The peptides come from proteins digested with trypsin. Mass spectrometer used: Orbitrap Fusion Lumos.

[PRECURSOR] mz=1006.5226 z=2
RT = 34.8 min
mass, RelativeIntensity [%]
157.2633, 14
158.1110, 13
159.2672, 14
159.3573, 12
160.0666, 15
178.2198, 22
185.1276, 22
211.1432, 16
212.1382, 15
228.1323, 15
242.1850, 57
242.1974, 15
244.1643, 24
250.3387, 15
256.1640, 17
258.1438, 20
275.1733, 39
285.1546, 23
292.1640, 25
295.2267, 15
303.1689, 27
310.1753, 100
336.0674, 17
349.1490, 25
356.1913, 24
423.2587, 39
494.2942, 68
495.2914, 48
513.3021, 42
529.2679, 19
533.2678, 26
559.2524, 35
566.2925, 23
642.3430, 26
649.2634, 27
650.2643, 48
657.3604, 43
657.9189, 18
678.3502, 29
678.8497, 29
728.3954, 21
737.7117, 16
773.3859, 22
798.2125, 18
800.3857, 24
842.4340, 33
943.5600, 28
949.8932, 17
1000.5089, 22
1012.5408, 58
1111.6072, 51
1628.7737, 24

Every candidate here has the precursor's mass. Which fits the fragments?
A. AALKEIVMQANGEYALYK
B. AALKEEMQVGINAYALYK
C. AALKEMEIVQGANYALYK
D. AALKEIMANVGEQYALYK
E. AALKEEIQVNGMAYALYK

Select B (AALKEEMQVGINAYALYK).

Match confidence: near certain, 99%
Peak identities:
185.1276,internal AL
228.1323,internal QV
242.1850,internal LK
256.1640,b3
258.1438,internal KE
285.1546,internal QVG
292.1640,y2-H2O
310.1753,y2
349.1490,internal NAY
356.1913,internal GINA
423.2587,y3
494.2942,y4
495.2914,b5-H2O
513.3021,b5
529.2679,b10 2+
642.3430,b6
657.3604,y5
678.3502,b13 2+
678.8497,b13 2+ isotope
728.3954,y6
773.3859,b7
842.4340,y7
1000.5089,b9
1012.5408,y9
1111.6072,y10
1628.7737,y14